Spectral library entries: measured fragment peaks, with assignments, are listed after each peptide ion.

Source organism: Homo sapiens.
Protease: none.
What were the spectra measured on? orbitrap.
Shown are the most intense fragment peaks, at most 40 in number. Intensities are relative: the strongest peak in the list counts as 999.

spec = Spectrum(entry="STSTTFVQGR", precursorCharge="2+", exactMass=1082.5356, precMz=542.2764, mz_array=[86.097,98.061,110.071,116.071,120.081,129.103,143.082,159.092,159.113,161.092,171.076,175.120,187.108,189.087,217.011,232.140,240.098,254.114,258.108,272.123,272.171,359.153,360.201,459.269,561.299,606.336,635.265,644.339,707.384,772.414,808.429,830.415,859.443,895.467,896.449,897.379,950.445,1047.508,1065.565,1083.584], intensity_array=[81,104,90,445,189,109,436,228,250,658,384,161,85,598,95,177,94,77,234,91,117,100,306,612,306,879,83,159,989,148,547,108,574,999,333,86,126,104,91,510], ion=["","","","","immonium F","","","","","a2","b2-H2O","y1","","b2","","y2","","","b3-H2O","","","b4-H2O","y3","y4","","y5","","","y6","","y7","","","y8","","","","","",""])
Est. probability: 99%

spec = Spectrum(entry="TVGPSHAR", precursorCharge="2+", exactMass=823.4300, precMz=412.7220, mz_array=[60.045,70.066,72.082,74.061,84.045,84.082,86.097,101.072,110.072,112.088,127.087,128.108,131.082,159.076,173.129,175.119,201.124,217.371,246.157,254.150,257.197,284.155,293.158,303.658,309.155,360.197,374.527,374.858,383.216,392.840,404.208,417.258,470.248,474.242,519.288,529.281,567.298,571.296,607.296,624.322], intensity_array=[32,196,84,63,47,87,67,41,50,52,30,15,24,16,599,120,111,45,26,93,157,88,15,16,22,34,29,15,20,15,17,33,56,65,17,16,87,196,48,999], ion=["immonium S","immonium P","immonium V","a1","","","","","immonium H","immonium R-NH3","","","","","a2","y1","b2","","y2","internal VGP","","y5²⁺","","y6-H2O²⁺","","","","","y3","","parent-NH3²⁺","","y4","","","","y5","","y6-NH3","y6"])
Est. probability: 99%